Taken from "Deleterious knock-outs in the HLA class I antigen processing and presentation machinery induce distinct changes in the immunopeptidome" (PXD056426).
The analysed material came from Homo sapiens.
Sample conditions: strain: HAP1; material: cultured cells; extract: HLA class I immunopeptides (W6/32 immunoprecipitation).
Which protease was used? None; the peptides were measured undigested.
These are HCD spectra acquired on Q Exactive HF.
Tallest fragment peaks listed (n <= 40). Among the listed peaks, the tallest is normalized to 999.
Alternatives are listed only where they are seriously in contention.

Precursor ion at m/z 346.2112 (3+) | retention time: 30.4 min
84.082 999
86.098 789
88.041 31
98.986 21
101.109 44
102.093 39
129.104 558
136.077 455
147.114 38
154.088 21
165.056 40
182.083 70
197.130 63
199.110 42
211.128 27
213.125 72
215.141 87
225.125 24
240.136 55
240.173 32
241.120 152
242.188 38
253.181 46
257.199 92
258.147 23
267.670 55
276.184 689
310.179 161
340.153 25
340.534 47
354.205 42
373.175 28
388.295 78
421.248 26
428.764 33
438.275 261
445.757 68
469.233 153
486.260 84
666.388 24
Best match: KEIDIKKY - 0.99
Mods: none
Molecular formula: C48H81N11O14
Calculated monoisotopic mass: 1035.5964 Da
Mass error: +14.8 ppm
Share of listed intensity explained: 78%
Bond coverage: 6 of 7
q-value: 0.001
Taxon: Homo sapiens
Residues whose order the peaks leave open: K1-E2
Peak annotations: 84.082 -> imm K-NH3, 86.098 -> imm L/I, 276.184 -> y4++, 136.077 -> imm Y, 438.275 -> y3+, 310.179 -> y2+, 469.233 -> b4-NH3+, 241.120 -> b2-NH3+, 257.199 -> int KK, 486.260 -> b4+, 182.083 -> y1+, 445.757 -> y7-H2O++, 240.136 -> b2-H2O+, 267.670 -> y4-NH3++, 340.534 -> precursor-NH3+++, 101.109 -> a1+, 354.205 -> b3-NH3+, 242.188 -> int IK, 88.041 -> imm D, 211.128 -> y3-NH3++, 421.248 -> y3-NH3+, 666.388 -> y5+, 258.147 -> b2+